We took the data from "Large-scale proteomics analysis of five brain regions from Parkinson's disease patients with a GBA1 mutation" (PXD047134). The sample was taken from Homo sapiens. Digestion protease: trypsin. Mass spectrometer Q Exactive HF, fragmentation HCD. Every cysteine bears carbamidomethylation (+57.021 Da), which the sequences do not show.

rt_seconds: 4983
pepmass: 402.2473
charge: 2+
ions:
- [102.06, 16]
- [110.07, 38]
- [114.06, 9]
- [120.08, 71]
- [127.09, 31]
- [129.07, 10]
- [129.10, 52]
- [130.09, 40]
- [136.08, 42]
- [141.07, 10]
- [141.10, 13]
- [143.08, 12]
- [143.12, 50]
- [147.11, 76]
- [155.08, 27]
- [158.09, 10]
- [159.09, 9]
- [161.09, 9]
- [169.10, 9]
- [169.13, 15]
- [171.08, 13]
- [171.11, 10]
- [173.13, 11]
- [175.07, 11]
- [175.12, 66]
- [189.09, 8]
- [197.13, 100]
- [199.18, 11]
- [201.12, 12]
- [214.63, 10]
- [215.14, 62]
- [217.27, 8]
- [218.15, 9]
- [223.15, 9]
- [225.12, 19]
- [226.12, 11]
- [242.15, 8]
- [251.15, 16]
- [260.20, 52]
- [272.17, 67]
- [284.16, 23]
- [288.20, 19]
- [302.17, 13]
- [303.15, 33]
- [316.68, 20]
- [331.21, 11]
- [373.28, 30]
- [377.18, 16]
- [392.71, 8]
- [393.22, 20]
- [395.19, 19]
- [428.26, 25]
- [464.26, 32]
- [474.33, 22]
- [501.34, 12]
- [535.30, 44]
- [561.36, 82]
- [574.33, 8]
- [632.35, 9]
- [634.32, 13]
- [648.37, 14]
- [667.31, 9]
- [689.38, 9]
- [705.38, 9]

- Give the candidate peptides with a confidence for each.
  ELSTLLK
Confidence in the match: 99%

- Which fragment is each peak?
  102.06 a1 | 129.10 y1-18 | 130.09 y1-17 | 147.11 y1 | 215.14 a2 | 225.12 b2-18 | 260.20 y2 | 302.17 a3 | 373.28 y3 | 474.33 y4 | 561.36 y5

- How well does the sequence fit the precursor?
  The m/z calculates to 402.2473, so the error is 0.0 ppm.